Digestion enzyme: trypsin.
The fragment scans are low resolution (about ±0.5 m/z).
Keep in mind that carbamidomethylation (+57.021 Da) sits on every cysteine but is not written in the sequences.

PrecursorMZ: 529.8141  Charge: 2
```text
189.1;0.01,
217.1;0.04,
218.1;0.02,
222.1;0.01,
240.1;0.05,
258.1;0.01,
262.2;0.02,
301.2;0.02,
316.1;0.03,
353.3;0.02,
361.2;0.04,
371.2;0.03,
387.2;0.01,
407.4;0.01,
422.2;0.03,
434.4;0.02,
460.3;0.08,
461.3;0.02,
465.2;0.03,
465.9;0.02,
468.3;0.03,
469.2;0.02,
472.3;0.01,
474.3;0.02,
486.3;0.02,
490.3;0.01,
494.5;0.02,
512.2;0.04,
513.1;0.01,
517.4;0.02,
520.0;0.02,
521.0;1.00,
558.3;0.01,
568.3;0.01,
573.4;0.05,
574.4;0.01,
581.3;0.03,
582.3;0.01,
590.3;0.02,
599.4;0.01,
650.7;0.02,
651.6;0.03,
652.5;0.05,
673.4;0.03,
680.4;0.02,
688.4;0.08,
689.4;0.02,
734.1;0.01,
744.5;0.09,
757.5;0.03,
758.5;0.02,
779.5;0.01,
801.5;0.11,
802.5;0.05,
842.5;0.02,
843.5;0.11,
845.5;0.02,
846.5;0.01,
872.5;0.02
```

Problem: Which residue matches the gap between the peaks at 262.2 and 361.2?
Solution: The residue mass of valine (V) is 99.1, which matches the gap of 99.0.

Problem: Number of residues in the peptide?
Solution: 9 amino acid residues.

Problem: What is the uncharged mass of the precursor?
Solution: 1057.614 Da. Working: subtract the proton mass 1.00728 from the m/z, then multiply by 2.

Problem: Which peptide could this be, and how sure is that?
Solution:
1. EKLDIVVSR, probability 0.99

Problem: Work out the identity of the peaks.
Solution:
b2-H2O: 240.1
y2: 262.2
y3: 361.2
b3: 371.2
y4: 460.3
y4 M+1: 461.3
b4-H2O: 468.3
precursor-H2O++: 521.0
y5: 573.4
y5 M+1: 574.4
b5-H2O: 581.3
y6: 688.4
y6 M+1: 689.4
y7: 801.5
y7 M+1: 802.5

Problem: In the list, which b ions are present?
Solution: b3.

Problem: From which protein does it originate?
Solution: Nitrogen regulatory protein PII (GLB1, A0ABF7PHF3), residues 138 to 146 (shared; other genes: 1).